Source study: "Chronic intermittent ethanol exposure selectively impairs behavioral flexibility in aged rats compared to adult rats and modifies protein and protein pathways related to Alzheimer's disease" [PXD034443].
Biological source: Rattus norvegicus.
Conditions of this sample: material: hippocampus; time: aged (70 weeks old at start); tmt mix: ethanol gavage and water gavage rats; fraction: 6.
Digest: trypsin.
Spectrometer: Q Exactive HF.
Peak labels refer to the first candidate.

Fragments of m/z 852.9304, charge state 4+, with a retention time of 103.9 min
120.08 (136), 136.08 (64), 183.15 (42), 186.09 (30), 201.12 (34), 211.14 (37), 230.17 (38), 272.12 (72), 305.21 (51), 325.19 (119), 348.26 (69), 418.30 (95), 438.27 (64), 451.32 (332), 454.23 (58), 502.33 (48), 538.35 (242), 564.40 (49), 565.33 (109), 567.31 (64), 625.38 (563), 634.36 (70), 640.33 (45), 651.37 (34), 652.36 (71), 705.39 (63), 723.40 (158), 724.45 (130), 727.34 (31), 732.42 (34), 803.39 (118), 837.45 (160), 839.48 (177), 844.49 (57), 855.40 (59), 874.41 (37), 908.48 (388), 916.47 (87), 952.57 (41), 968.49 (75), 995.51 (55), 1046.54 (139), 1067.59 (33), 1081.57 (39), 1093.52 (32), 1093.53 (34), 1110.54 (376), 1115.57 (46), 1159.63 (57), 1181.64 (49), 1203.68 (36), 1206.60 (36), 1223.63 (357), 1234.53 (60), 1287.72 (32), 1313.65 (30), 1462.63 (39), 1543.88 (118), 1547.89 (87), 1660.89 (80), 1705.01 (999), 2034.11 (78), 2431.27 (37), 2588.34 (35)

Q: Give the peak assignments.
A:
451.32 y1 +K[TMTpro]
538.35 y2 +S
625.38 y3 +S
724.45 y4 +V
839.48 y5 +D
952.57 y6 +L
1067.59 y7 +D
1181.64 y8 +N
418.30 b1 +[TMTpro]-L
565.33 b2 +M[Oxidation]
652.36 b3 +S
723.40 b4 +A
837.45 b5 +N
908.48 b6 +A
995.51 b7 +S
1110.54 b8 +D
1223.63 b9 +L
1660.89 b13
634.36 b3-H2O
705.39 b4-H2O
844.49 b6-CH4SO
1046.54 b8-CH4SO
1093.52 b8-NH3
1159.63 b9-CH4SO
1206.60 b9-NH3
183.15 int(LP-CO)
186.09 int(AN)
211.14 int(LP)
325.19 int(PLN)
438.27 int(LPLN)
567.31 int(PLNIE)
727.34 int(PLNIEC[Carbamidomethyl])
120.08 imm(F)
305.21 cleaved tag

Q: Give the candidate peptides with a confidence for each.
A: [TMTpro]-LM[Oxidation]SANASDLPLNIEC[Carbamidomethyl]FMNDLDVSSK[TMTpro]
Probability correct: 99%
Not ruled out: -

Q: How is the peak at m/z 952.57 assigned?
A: At m/z 952.57 the ion is y6, which denotes the last 6 residues (LDVSSK), charge 1+.

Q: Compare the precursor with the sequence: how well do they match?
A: From the calculated m/z, 852.9300, an error of +0.5 ppm follows.

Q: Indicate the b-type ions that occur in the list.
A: b1, b2, b3, b4, b5, b6, b7, b8, b9 and b13.